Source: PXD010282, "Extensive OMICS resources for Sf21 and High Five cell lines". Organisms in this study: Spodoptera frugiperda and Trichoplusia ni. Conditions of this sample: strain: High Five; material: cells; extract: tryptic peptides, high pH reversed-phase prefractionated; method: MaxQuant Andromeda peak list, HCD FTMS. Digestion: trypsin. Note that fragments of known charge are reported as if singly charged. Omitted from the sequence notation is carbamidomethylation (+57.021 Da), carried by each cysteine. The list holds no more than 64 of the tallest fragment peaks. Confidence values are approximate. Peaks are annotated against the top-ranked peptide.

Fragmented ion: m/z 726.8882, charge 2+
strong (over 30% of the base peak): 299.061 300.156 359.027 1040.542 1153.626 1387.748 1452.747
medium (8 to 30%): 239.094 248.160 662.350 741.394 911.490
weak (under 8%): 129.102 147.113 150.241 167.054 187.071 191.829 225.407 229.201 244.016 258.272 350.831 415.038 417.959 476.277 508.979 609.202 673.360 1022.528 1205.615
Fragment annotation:
147.113,y1 +K
248.160,y2 +T
476.277,y4 +LD
741.394,y6 +HQ
911.490,y8 +GL
1040.542,y9 +E
1153.626,y10 +I
187.071,b2 +AD
300.156,b3 +I
1205.615,b11
129.102,y1-H2O
1022.528,y9-H2O
ID: ADIIEGLHQLDTK
Confidence: high
Molecular formula: C63H105N17O22
Monoisotopic mass: 1451.7620 Da
Intensity explained: 41%
Precursor neutral mass: 1451.762 Da